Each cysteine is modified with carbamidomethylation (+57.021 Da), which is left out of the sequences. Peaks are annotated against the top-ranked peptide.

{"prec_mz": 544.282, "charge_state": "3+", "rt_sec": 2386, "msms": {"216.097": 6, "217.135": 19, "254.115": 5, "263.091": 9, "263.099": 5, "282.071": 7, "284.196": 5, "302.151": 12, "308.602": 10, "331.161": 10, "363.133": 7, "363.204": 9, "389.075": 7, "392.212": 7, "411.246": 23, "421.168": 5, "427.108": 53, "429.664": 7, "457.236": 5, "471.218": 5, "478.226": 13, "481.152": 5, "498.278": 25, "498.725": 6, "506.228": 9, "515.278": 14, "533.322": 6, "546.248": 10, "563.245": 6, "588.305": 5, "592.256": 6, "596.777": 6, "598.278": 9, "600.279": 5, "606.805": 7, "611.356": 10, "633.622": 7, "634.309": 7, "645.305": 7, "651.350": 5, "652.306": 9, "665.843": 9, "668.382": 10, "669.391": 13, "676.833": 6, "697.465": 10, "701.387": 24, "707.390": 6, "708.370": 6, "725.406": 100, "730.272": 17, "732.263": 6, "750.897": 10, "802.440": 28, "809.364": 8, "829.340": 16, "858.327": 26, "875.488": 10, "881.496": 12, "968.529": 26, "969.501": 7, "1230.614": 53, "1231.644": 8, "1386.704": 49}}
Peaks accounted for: 217.135: a2; 302.151: b3; 363.204: y7++; 411.246: y3; 498.278: y4; 606.805: y12-H2O++; 611.356: y5; 645.305: b6-H2O; 651.350: y6-NH3; 668.382: y6; 707.390: y7-H2O; 708.370: y7-NH3; 725.406: y7; 881.496: y9; 968.529: y10; 1230.614: y12; 1386.704: y14
Candidate: MIGVFDSGVGGLSVHR
Assignment confidence: near certain, 99%
Also possible: none found
Formula: C71H115N21O21S
Theoretical neutral mass: 1629.8297 Da
Share of listed intensity explained: 44%
Cleavages seen: 10 of 15
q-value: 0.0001
From protein: Glutamate racemase (murI, A0A0H3CCL4)
Organism: Caulobacter vibrioides
Stretches of unproven order: M1-I2, F5-D6, G8-V9, V14-R16

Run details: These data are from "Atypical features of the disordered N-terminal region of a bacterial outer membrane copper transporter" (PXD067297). Sample species: Caulobacter vibrioides NA1000. Sample conditions: strain: NA1000; medium: PYE. The protease used was trypsin. MS/MS acquired on timsTOF Pro.